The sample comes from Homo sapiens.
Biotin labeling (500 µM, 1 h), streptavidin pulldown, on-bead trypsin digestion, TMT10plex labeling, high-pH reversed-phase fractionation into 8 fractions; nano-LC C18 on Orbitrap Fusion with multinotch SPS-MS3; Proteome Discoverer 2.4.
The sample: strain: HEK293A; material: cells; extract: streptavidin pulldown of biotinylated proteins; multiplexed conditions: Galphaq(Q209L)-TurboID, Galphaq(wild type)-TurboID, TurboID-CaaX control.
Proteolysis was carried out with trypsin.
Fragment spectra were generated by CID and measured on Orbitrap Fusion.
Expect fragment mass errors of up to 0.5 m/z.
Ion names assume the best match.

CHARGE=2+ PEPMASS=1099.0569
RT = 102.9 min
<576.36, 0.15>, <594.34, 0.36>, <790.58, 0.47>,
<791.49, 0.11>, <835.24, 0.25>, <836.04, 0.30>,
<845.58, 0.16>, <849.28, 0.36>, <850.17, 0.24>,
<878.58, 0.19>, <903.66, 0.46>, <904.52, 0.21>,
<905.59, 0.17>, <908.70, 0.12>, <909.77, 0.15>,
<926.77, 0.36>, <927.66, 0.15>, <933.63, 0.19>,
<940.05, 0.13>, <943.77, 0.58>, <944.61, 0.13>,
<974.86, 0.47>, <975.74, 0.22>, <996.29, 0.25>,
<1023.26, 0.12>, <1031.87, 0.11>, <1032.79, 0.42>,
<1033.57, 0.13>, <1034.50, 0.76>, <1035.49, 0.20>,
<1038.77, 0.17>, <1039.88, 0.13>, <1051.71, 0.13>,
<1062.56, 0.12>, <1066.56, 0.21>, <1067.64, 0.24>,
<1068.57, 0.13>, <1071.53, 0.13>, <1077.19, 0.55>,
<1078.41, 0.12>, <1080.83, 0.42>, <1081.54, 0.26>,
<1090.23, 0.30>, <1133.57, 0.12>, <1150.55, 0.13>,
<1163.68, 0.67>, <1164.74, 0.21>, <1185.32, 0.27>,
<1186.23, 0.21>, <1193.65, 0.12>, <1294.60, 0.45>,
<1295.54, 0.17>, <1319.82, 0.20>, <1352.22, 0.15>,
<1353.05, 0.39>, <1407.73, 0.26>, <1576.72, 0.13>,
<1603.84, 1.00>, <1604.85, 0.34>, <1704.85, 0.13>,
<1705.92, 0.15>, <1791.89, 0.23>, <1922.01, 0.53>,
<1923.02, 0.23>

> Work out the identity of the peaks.
- b3-18, 576.36
- b3, 594.34
- b5, 790.58
- b5 13C, 791.49
- y7, 878.58
- b6, 903.66
- b6 13C, 904.52
- y9, 1034.50
- y9 13C, 1035.49
- parent-18^2+, 1090.23
- y10 or b8, 1163.68
- y11, 1294.60
- y11 13C, 1295.54
- b10, 1319.82
- y12, 1407.73
- y14, 1603.84
- y14 13C, 1604.85
- y15, 1704.85
- b13, 1705.92
- y16, 1791.89
- b15, 1922.01
- b15 13C, 1923.02

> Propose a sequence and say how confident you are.
(tmtpro)-TSTPVIMEGVQEETDTR (almost certain, 99%)

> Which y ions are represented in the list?
y7, y9, y11, y12, y14, y15 and y16.

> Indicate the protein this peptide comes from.
Biorientation of chromosomes in cell division protein 1-like 1 (BOD1L1, Q8NFC6), residues 658 to 674.